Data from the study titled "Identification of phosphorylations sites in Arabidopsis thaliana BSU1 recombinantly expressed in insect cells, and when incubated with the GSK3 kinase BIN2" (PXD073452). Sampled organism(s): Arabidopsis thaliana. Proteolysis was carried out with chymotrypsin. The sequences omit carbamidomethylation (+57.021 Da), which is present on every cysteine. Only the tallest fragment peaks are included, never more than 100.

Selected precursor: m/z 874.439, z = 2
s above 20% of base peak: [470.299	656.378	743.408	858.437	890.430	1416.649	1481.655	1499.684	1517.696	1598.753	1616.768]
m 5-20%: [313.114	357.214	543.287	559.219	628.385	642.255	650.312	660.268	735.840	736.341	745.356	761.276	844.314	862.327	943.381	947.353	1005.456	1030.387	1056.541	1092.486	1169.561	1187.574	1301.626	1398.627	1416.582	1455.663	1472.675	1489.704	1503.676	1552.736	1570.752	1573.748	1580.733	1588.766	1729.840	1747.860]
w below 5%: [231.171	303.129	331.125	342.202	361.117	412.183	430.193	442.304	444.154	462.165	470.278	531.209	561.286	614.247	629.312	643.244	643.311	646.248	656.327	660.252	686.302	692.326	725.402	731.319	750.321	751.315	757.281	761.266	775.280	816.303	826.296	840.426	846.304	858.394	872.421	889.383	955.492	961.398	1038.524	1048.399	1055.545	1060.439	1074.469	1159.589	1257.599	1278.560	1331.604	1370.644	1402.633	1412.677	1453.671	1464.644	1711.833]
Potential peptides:
1. KDILWSDPTMNDTVL (confident)
PTMs: none
Monoisotopic mass: 1746.8498 Da
Intensity explained: 69%
Bond coverage: 12 of 14
Observed mass: 1746.863 Da
Peak assignments: {"231.171": "y2", "561.286": "y5", "692.326": "y6", "890.430": "y8", "1005.456": "y9", "1092.486": "y10", "1278.560": "y11", "357.214": "b3", "470.299": "b4", "656.378": "b5", "743.408": "b6", "858.437": "b7", "955.492": "b8", "1056.541": "b9", "1187.574": "b10", "1301.626": "b11", "1416.649": "b12", "1517.696": "b13", "1616.768": "b14", "872.421": "y8-H2O", "1074.469": "y10-H2O", "725.402": "b6-H2O", "840.426": "b7-H2O", "1038.524": "b9-H2O", "1169.561": "b10-H2O", "1398.627": "b12-H2O", "1499.684": "b13-H2O", "1598.753": "b14-H2O", "442.304": "a4", "628.385": "a5", "1159.589": "a10", "1489.704": "a13", "1588.766": "a14", "1747.860": "parent", "313.114": "int. NDT-H2O", "331.125": "int. NDT", "342.202": "int. DIL", "361.117": "int. MND", "430.193": "int. NDTV", "462.165": "int. TMND", "559.219": "int. PTMND", "660.268": "int. PTMNDT"}